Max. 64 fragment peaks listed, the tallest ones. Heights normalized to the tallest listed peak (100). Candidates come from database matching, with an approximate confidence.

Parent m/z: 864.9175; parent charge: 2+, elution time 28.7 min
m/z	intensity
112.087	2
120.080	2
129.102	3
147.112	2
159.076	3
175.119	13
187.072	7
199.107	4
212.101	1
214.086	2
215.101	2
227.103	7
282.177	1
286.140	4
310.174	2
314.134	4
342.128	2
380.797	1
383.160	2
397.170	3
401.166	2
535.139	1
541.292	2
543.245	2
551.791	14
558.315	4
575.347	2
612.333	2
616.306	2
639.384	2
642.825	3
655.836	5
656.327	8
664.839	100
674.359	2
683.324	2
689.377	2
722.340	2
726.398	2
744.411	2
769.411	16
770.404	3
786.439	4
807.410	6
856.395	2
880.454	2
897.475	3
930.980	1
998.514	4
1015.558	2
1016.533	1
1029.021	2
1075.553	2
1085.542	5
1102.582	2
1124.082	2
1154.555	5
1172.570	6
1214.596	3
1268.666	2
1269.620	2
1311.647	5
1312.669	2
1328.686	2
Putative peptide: DAVDPESTQRPNPFR
Match confidence: secure, 99%
Modifications: none | Molecular formula: C73H113N23O26 | Theoretical neutral mass: 1727.8227 Da
Peak annotations:
112.087	2	Imm-R-NH3
120.080	2	Imm-F
129.102	3	none
147.112	2	none
159.076	3	a2+
175.119	13	y1+
187.072	7	b2+
199.107	4	int. PE-CO
212.101	1	int. PN
214.086	2	none
215.101	2	int. VD
227.103	7	int. PE
282.177	1	none
286.140	4	b3+
310.174	2	none
314.134	4	int. PES
342.128	2	int. DPE
380.797	1	none
383.160	2	b4-H2O+
397.170	3	none
401.166	2	b4+
535.139	1	none
541.292	2	none
543.245	2	int. PESTQ
551.791	14	y9++
558.315	4	none
575.347	2	none
612.333	2	none
616.306	2	y10++
639.384	2	none
642.825	3	none
655.836	5	y11-H2O++
656.327	8	y11-NH3++
664.839	100	y11++
674.359	2	none
683.324	2	none
689.377	2	none
722.340	2	y12++
726.398	2	none
744.411	2	none
769.411	16	y6-NH3+
770.404	3	none
786.439	4	y6+
807.410	6	y14++
856.395	2	parent-NH3++
880.454	2	none
897.475	3	y7-NH3+
930.980	1	none
998.514	4	y8-NH3+
1015.558	2	y8+
1016.533	1	none
1029.021	2	none
1075.553	2	none
1085.542	5	y9-NH3+
1102.582	2	y9+
1124.082	2	none
1154.555	5	none
1172.570	6	none
1214.596	3	y10-NH3+
1268.666	2	none
1269.620	2	none
1311.647	5	y11-NH3+
1312.669	2	none
1328.686	2	y11+

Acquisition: Fragment ions were generated by HCD. Source: synthetic peptides.